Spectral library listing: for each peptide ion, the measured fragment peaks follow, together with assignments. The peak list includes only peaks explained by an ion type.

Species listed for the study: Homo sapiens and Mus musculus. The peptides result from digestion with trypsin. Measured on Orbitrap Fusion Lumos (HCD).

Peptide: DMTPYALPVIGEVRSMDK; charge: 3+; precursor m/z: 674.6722
147.113 <12> [y1] 169.134 <5> [int(PV-CO)] 197.128 <5> [int(PV)] 219.080 <56> [a2]
233.129 <17> [int(PY-CO)] 235.108 <4> [int(YA)] 247.075 <36> [b2] 261.124 <15> [int(PY)]
332.161 <49> [int(PYA)] 348.123 <19> [b3] 433.209 <5> [int(TPYA)] 445.245 <23> [int(PYAL)]
558.968 <37> [y15+++] 592.650 <11> [y16+++] 615.830 <63> [y11++] 641.366 <7> [int(PYALPV)]
668.670 <5> [p-H2O+++] 672.372 <20> [y12++] 707.891 <26> [y13++] 774.349 <5> [b7-H2O]
789.422 <26> [y14++] 837.948 <68> [y15++] 888.472 <11> [y16++] 921.445 <31> [y8]
1034.531 <20> [y9] 1133.597 <6> [y10] 1230.651 <100> [y11] 1343.735 <7> [y12]
1414.772 <7> [y13]
Assignment confidence: secure

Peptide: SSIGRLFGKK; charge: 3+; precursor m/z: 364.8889
147.077 <77> [a2] 147.113 <74> [y1] 157.061 <4> [b2-H2O] 173.129 <62> [int(SI-CO)]
175.071 <35> [b2] 183.113 <6> [int(SI-H2O)] 186.124 <27> [int(GK)] 201.123 <6> [int(SI)]
214.130 <6> [int(GR)] 270.145 <4> [b3-H2O] 275.208 <9> [y2] 327.214 <16> [int(IGR)]
332.230 <14> [y3] 333.193 <6> [int(FGK)] 403.256 <100> [y7++] 414.247 <9> [int(SIGR)]
440.299 <5> [int(IGRL)] 459.798 <98> [y8++] 474.283 <8> [int(GRLF)] 479.298 <9> [y4]
494.309 <8> [y9-H2O++] 503.314 <59> [y9++] 592.382 <6> [y5] 788.480 <15> [y7-NH3]
805.504 <33> [y7]
Assignment confidence: secure

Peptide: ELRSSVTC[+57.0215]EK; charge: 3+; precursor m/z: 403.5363
147.113 <14> [y1] 215.139 <3> [a2] 234.091 <4> [int(TC[+57.0215]-CO)] 258.145 <17> [y2-H2O]
262.086 <14> [int(TC[+57.0215])] 269.120 <4> [y4++] 276.155 <17> [y2] 290.080 <6> [int(C[+57.0215]E)]
378.206 <3> [b7-H2O++] 381.224 <23> [b3-H2O] 391.128 <7> [int(TC[+57.0215]E)] 419.158 <3> [y3-NH3]
436.186 <35> [y3] 468.256 <19> [b4-H2O] 483.738 <5> [y8++] 519.223 <4> [y4-H2O]
537.233 <100> [y4] 540.278 <6> [y9++] 545.304 <9> [a5] 555.288 <90> [b5-H2O]
573.299 <21> [b5] 636.301 <7> [y5] 644.370 <4> [a6] 654.356 <15> [b6-H2O]
672.367 <4> [b6]
Assignment confidence: secure

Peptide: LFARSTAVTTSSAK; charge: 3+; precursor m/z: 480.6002
145.097 <4> [int(TA-CO)] 147.113 <30> [y1] 173.092 <5> [int(TA)] 201.123 <30> [y2-NH3]
203.103 <4> [int(TT)] 218.150 <17> [y2] 233.165 <37> [a2] 261.159 <10> [b2]
305.182 <15> [y3] 392.214 <31> [y4] 493.262 <44> [y5] 576.298 <6> [y6-H2O]
581.316 <10> [y12-H2O++] 590.320 <99> [y12++] 594.310 <100> [y6] 654.850 <10> [y13-H2O++]
663.855 <87> [y13++] 676.378 <13> [b6] 693.378 <27> [y7] 719.420 <24> [a7]
747.415 <93> [b7] 764.414 <8> [y8] 818.487 <13> [a8] 846.483 <27> [b8]
Assignment confidence: secure

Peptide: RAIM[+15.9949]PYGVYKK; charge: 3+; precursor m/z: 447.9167
147.113 <12> [y1] 228.146 <5> [b2] 233.129 <30> [int(PY-CO)] 244.636 <46> [b4++]
257.197 <2> [y2-H2O] 261.124 <2> [int(PY)] 275.208 <9> [y2] 292.166 <21> [int(YK)]
313.235 <11> [a3] 318.145 <5> [int(PYG)] 320.161 <4> [int(YGV)] 341.230 <100> [b3]
417.214 <6> [int(PYGV)] 424.267 <18> [b4-CH4SO] 426.584 <13> [p-CH4SO+++] 427.743 <7> [y7++]
438.271 <17> [y3] 488.265 <89> [b4] 537.340 <6> [y4] 580.276 <4> [int(PYGVY)]
594.361 <60> [y5] 708.371 <4> [int(PYGVYK)] 741.405 <3> [b7-CH4SO] 757.424 <16> [y6]
805.402 <4> [b7] 854.476 <39> [y7]
Assignment confidence: secure